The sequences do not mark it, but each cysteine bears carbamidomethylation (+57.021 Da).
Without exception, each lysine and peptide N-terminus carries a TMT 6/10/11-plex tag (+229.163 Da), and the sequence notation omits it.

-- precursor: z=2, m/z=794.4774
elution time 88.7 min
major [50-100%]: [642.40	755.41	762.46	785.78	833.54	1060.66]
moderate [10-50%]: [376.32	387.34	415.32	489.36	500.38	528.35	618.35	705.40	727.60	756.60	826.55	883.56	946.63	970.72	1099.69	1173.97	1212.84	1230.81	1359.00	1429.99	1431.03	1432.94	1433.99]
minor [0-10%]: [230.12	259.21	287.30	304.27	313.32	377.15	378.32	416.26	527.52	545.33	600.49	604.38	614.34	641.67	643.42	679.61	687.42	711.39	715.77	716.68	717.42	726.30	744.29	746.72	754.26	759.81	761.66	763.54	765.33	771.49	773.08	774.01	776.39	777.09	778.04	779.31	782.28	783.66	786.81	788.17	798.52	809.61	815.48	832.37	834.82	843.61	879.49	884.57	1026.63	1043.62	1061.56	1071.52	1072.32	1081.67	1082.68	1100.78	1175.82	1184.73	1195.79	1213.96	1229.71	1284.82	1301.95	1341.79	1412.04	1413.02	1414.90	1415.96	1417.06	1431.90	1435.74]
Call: GQINIAGSEIK (near certain)
Modified residues: only the fixed ones
Chemical formula: C64[13C]8H124N16[15N]2O21
Bonds covered: 10 of 10
Protein match: Dual adapter for phosphotyrosine and 3-phosphotyrosine and 3-phosphoinositide (PAPYR_9244, A0ABQ8UCJ1)
Cleavage: one end was not made by the enzyme
Order taken from the database: none
Ions assigned:
259.21  a1
287.30  b1
376.32  y1
377.15  y1 iso1
387.34  a2
415.32  b2
416.26  b2 iso1
489.36  y2
500.38  a3
528.35  b3
600.49  y3-H2O
614.34  a4
618.35  y3
642.40  b4
643.42  b4 iso1
687.42  y4-H2O
705.40  y4
727.60  a5
755.41  b5
756.60  b5 iso1
762.46  y5
763.54  y5 iso1
785.78  precursor-H2O^2
809.61  b6-NH3
815.48  y6-H2O
826.55  b6
833.54  y6
883.56  b7
884.57  b7 iso1
946.63  y7
970.72  b8
1043.62  y8-NH3
1060.66  y8
1061.56  y8 iso1
1081.67  b9-H2O
1099.69  b9
1100.78  b9 iso1
1184.73  a10
1195.79  b10-NH3
1212.84  b10
1213.96  b10 iso1
1284.82  y10-NH3
1301.95  y10

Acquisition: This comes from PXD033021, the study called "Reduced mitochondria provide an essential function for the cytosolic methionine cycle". Sample species: Paratrimastix pyriformis. The sample: material: cells; tmt channels: differential centrifugation subcellular fractions (LOPIT). The digest was prepared with trypsin. These are CID spectra acquired on Orbitrap Fusion. The fragment scans are low resolution (about ±0.5 m/z).